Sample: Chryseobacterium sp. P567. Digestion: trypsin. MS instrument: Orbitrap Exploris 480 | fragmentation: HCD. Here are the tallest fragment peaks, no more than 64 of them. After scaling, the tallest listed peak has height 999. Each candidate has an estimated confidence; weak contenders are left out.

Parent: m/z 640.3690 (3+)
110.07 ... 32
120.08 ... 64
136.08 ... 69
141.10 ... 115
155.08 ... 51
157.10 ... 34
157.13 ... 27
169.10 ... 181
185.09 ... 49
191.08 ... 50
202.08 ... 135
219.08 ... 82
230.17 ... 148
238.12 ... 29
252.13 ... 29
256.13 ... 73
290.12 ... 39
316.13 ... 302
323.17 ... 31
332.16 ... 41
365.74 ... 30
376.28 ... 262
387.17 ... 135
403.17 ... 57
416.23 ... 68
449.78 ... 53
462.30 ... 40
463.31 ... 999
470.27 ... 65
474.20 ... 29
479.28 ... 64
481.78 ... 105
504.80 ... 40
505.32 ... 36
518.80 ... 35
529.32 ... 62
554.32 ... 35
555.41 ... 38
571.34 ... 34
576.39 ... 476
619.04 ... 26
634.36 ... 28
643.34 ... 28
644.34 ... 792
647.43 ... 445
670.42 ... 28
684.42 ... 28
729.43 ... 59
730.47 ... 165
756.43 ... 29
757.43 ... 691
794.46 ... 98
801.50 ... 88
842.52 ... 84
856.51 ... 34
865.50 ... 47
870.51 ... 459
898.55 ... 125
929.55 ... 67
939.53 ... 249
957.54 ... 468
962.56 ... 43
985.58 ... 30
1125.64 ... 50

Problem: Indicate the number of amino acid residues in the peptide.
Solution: Length: 14 residues.

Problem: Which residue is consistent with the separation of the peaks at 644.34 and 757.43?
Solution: Subtraction gives 113.09, which matches the residue mass of leucine or isoleucine (L/I) (113.08).

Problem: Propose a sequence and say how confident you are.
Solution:
1) (+229.16)-GELDLLSPAM(+15.99)AISK(+229.16) (prob. 0.99)

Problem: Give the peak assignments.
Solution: {"internal PA-CO": 141.10, "internal SP-CO": 157.10, "internal PA": 169.10, "internal SP": 185.09, "internal AM(+15.99)-CO": 191.08, "internal AM(+15.99)": 219.08, "whole tag": 230.17, "internal SPA-H2O": 238.12, "internal SPA": 256.13, "internal AM(+15.99)A": 290.12, "internal PAM(+15.99)": 316.13, "internal M(+15.99)AI": 332.16, "y1": 376.28, "internal PAM(+15.99)A": 387.17, "internal SPAM(+15.99)": 403.17, "b2": 416.23, "y7-CH4SO 2+": 449.78, "y2": 463.31, "y7 2+": 481.78, "b3": 529.32, "y3": 576.39, "p-CH4SO 3+": 619.04, "b4": 644.34, "y4": 647.43, "a5": 729.43, "y5-CH4SO": 730.47, "b5": 757.43, "y5": 794.46, "y6-CH4SO": 801.50, "a6": 842.52, "y6": 865.50, "b6": 870.51, "y7-CH4SO": 898.55, "a7": 929.55, "b7-H2O": 939.53, "b7": 957.54, "y7": 962.56, "y8-CH4SO": 985.58, "b9": 1125.64}

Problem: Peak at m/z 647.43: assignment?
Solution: m/z 647.43 is due to y4, that is, the last 4 residues (AISK), charge 1+.

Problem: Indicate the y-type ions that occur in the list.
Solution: y1, y2, y3, y4, y5, y6 and y7.